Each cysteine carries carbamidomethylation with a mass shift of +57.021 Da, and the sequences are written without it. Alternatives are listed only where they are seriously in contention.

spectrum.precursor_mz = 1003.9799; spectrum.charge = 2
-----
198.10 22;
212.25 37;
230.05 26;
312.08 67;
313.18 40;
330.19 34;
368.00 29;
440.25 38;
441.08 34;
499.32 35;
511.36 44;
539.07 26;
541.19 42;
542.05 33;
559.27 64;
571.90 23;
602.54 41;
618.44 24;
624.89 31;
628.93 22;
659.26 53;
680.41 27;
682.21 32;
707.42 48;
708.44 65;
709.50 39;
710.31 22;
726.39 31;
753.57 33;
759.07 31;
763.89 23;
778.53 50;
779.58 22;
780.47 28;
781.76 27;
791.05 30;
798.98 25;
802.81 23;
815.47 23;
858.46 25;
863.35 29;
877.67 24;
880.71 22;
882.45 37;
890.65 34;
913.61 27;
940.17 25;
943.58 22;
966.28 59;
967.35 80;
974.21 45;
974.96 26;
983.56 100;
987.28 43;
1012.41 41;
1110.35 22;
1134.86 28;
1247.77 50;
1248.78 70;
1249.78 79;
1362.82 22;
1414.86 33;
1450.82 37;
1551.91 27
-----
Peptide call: [Carbamyl]-ANTQTSNPENEAPVHVQK
Probability: 40%
Alternatives: something else (confidence 60%)
Neutral mass: 2005.945 Da
Ion assignments: b3 (330.19), b4-H2O (440.25), y4 (511.36), b5 (559.27), a6 (618.44), y6 (707.42), y7 (778.53), y7 iso1 (779.58), y11 (1247.77)

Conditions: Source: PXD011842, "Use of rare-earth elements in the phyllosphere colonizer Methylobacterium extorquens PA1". Source organism: Methylorubrum extorquens PA1. Recorded for this sample: strain: PA1; material: bacterial cells; setting: in planta (Arabidopsis thaliana phyllosphere). Proteins were proteolysed with trypsin. Mass spectrometer: Orbitrap Fusion. Fragmentation method: HCD. Expect fragment mass errors of up to 0.5 m/z.